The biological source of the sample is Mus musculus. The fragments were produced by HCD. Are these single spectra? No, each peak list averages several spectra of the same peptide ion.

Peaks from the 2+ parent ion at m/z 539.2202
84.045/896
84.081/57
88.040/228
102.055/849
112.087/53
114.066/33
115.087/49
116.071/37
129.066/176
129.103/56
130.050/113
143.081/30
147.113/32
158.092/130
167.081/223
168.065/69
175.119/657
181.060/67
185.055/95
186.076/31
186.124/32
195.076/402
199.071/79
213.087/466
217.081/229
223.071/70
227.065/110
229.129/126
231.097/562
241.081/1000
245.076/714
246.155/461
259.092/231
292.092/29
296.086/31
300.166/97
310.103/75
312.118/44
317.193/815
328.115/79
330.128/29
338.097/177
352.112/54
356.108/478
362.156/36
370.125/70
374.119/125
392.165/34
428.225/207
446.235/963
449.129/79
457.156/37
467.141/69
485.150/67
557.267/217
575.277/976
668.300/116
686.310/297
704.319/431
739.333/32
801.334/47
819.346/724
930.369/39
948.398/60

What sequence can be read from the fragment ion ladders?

In neutral form, the 2+ precursor at m/z 539.2202 has a mass of 1076.426 Da.

y series (read from the C-terminus; start 19.018, water plus a proton):
y1 175.119: +156.101 = R
y2 246.155: +71.036 = A
y3 317.193: +71.038 = A
y4 446.235: +129.042 = E
y5 575.277: +129.042 = E
y6 704.319: +129.042 = E
y7 819.346: +115.027 = D
Interval from the last y ion to the full peptide (MH+): 258.09 = a mass that would fit E + E

b ladder, read from the N-terminal end, beginning with a proton (1.007):
b2 259.092: +258.085 = a mass that would fit E + E
b3 374.119: +115.027 = D

Together the steps give [258.085]DEEEAAR, with each open stretch written as its mass.

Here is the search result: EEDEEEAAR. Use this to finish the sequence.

258.085 Da is EE, whose residues add up to 258.085.
Total: 1076.426 Da calculated, 1076.426 Da from the precursor.

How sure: confident, 99%
Matched peaks:
- imm E-H2O, 84.045
- imm D, 88.040
- a1, 102.055
- imm R-NH3, 112.087
- int AA-CO, 115.087
- int AA, 143.081
- y1-NH3, 158.092
- y1, 175.119
- int ED-CO, 217.081
- int ED-H2O, 227.065
- y2-NH3, 229.129
- a2, 231.097
- b2-H2O, 241.081
- int ED, 245.076
- y2, 246.155
- b2, 259.092
- y3-NH3, 300.166
- int EEA-H2O, 312.118
- y3, 317.193
- int EEA, 330.128
- b3-H2O, 356.108
- b3, 374.119
- y4-H2O, 428.225
- y4, 446.235
- b4-H2O, 485.150
- y5-H2O, 557.267
- y5, 575.277
- y6-H2O, 686.310
- y6, 704.319
- y7-H2O, 801.334
- y7, 819.346
- y8-H2O, 930.369